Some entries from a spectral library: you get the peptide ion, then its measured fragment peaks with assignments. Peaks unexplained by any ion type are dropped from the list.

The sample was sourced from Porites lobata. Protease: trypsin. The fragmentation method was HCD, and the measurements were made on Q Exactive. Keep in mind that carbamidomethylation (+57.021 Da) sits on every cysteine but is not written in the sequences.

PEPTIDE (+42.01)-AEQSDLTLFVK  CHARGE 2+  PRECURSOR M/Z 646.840
- 101.071 | 174 Q immonium
- 102.055 | 1000 E immonium
- 114.055 | 710 b1
- 120.081 | 441 F immonium
- 129.102 | 208 y1-H2O
- 130.086 | 316 y1-NH3
- 147.113 | 631 y1
- 215.139 | 84 int LT
- 216.098 | 74 int QS
- 240.098 | 697 int EQ-H2O
- 243.097 | 494 b2
- 246.181 | 413 y2
- 258.108 | 288 int EQ
- 261.160 | 68 int LF
- 362.207 | 60 int TLF
- 371.156 | 161 b3
- 393.249 | 490 y3
- 458.187 | 107 b4
- 506.333 | 297 y4
- 516.790 | 239 y9-H2O^2
- 573.216 | 69 b5
- 607.381 | 393 y5
- 720.464 | 232 y6
- 769.335 | 79 b7-H2O
- 835.492 | 276 y7
- 922.524 | 669 y8
- 1033.557 | 137 y9-NH3
- 1050.584 | 108 y9
How sure: 99%

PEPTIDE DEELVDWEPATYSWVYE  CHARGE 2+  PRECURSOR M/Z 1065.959
- 148.060 | 116 y1
- 159.092 | 501 W immonium
- 217.082 | 115 a2
- 235.144 | 170 int VY-CO
- 243.134 | 78 int EL
- 245.077 | 371 b2
- 252.134 | 110 int PAT-H2O
- 263.139 | 165 int VY
- 270.145 | 112 int PAT
- 274.118 | 201 int SW
- 302.114 | 121 int DW
- 311.124 | 1000 y2
- 316.129 | 47 int WE
- 328.187 | 52 int LVD
- 342.202 | 85 int ELV
- 373.188 | 77 int SWV
- 374.119 | 739 b3
- 410.192 | 47 y3
- 419.170 | 58 int YSW-H2O
- 431.156 | 74 int DWE
- 433.208 | 95 int PATY
- 437.182 | 51 int YSW
- 457.231 | 51 int ELVD
- 459.207 | 49 a4
- 469.193 | 69 b4-H2O
- 487.203 | 515 b4
- 530.225 | 48 int VDWE
- 536.251 | 89 int YSWV
- 586.273 | 191 b5
- 701.299 | 95 b6
- 706.319 | 136 int PATYSW
- 869.368 | 48 b7-H2O
- 887.376 | 129 b7
- 998.411 | 47 b8-H2O
- 1016.420 | 178 b8
- 1115.503 | 158 y9
How sure: 99%

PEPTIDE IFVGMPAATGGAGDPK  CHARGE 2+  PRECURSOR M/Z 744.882
- 104.053 | 95 M immonium
- 120.081 | 223 F immonium
- 129.102 | 119 y1-H2O
- 147.113 | 173 y1
- 233.165 | 565 a2
- 244.093 | 198 int AGD
- 244.165 | 451 y2
- 261.160 | 728 b2
- 288.137 | 70 int VGM
- 304.165 | 221 int FVG
- 360.228 | 81 b3
- 417.250 | 127 b4
- 435.205 | 112 int FVGM
- 462.232 | 74 y11-H2O^2
- 471.240 | 202 y11^2
- 601.295 | 79 y7
- 702.342 | 73 y8
- 941.468 | 1000 y11
- 1129.530 | 167 y13
- 1228.596 | 89 y14
How sure: 99%

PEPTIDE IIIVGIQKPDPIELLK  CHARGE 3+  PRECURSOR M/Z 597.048
- 129.102 | 298 y1-H2O
- 130.086 | 106 y1-NH3
- 143.118 | 120 int GI-CO
- 147.113 | 193 y1
- 171.113 | 81 int GI
- 185.165 | 275 int IV-CO
- 199.181 | 1000 a2
- 213.087 | 44 int PD
- 213.160 | 166 int IV
- 215.139 | 154 int IE-CO
- 227.175 | 745 b2
- 242.150 | 68 int IQ
- 243.134 | 160 int IE
- 257.161 | 73 int QK
- 260.197 | 115 y2
- 270.181 | 172 int IVG
- 299.171 | 95 int GIQ
- 340.259 | 118 b3
- 355.270 | 82 y3-H2O
- 373.281 | 73 y3
- 383.265 | 77 int IIVG
- 398.240 | 77 int VGIQ
- 502.325 | 37 y4
- 526.823 | 38 y9^2
- 581.844 | 54 y10-H2O^2
- 582.338 | 69 y10-NH3^2
- 665.351 | 47 int PDPIEL
- 675.903 | 237 y12^2
- 712.460 | 267 y6
- 725.438 | 234 y13^2
- 781.980 | 396 y14^2
- 838.523 | 51 y15^2
- 924.540 | 480 y8
- 1052.645 | 86 y9
- 1163.670 | 61 y10-NH3
- 1180.696 | 52 y10
- 1350.803 | 39 y12
How sure: 99%